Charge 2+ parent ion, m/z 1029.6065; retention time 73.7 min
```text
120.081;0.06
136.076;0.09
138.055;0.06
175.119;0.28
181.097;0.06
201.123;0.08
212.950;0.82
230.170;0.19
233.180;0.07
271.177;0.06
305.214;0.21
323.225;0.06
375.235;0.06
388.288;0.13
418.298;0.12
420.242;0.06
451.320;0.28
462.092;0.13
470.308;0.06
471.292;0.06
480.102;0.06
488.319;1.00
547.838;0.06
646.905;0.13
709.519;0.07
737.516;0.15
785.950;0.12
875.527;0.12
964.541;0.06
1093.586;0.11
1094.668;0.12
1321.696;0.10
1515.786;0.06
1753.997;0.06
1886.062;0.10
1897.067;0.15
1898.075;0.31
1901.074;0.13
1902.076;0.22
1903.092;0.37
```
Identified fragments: 175.119 is y1 +R; 375.235 is y3 +SI; 488.319 is y4 +L; 964.541 is y8; 1093.586 is y9 +E; 1321.696 is y11 +VE; 737.516 is b1 +(+304.21)-K(+304.21); 1094.668 is b4 +VEE; 646.905 is b6^2 +VV; 785.950 is b8^2 +YD; 271.177 is y2-NH3; 470.308 is y4-H2O; 471.292 is y4-NH3; 1753.997 is b10-NH3; 709.519 is a1; 136.076 is Imm-Y; 305.214 is cleaved tag
Possible peptides:
- (+304.21)-K(+304.21)VEEVVYDLSIR (almost certain, 99%)
Mods: a TMTpro tag on the N-terminus and a TMTpro tag on K1; Theoretical neutral mass: 2057.2018 Da; Precursor error: -1.6 ppm; Share of listed intensity explained: 43%; Neutral mass: 2057.198 Da; Order taken from the database: V2-E3, Y7-D8, S10-I11

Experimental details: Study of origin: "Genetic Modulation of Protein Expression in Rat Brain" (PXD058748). Taxonomy: Rattus norvegicus. Recorded for this sample: material: whole brain. Protease: trypsin. Measured on Orbitrap Fusion (HCD).